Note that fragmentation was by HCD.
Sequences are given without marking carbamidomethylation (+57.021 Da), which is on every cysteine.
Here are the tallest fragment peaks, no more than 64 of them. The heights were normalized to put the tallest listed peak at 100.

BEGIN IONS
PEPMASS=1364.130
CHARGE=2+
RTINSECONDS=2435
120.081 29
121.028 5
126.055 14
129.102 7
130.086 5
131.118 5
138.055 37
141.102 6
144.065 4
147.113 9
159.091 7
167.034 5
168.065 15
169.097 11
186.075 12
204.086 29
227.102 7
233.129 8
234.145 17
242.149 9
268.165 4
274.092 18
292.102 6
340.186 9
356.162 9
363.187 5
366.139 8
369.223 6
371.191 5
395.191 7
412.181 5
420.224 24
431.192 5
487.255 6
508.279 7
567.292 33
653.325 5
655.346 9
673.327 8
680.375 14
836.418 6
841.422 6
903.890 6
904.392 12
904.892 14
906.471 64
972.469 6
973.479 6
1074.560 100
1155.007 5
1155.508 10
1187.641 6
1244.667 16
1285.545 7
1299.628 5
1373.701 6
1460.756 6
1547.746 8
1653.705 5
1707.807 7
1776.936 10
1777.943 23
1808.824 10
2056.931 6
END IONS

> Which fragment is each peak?
147.11 [y1], 234.15 [y2], 420.22 [y3], 567.29 [y4], 680.38 [y5], 906.47 [y7], 1074.56 [y9], 1187.64 [y10], 1244.67 [y11], 1373.70 [y12], 1460.76 [y13], 1707.81 [y15], 2056.93 [y18], 242.15 [b2], 371.19 [b3], 1653.71 [b16], 129.10 [y1-H2O], 130.09 [y1-NH3], 653.33 [b7-H2O], 141.10 [PA-CO internal], 169.10 [PA internal], 227.10 [PE internal], 268.17 [GLP internal], 340.19 [PEI internal], 395.19 [PAPE internal], 487.26 [PEIF internal], 508.28 [PAPEI internal], 655.35 [PAPEIF internal], 120.08 [immonium F], 159.09 [immonium W]

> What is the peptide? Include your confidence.
1. LQEGGSVTM[Oxidation]TCSSEGLPAPEIFWSK [99%]

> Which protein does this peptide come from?
Vascular cell adhesion protein 1 (VCAM1, P19320), residues 236 to 260.

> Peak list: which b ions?
b2, b3 and b16.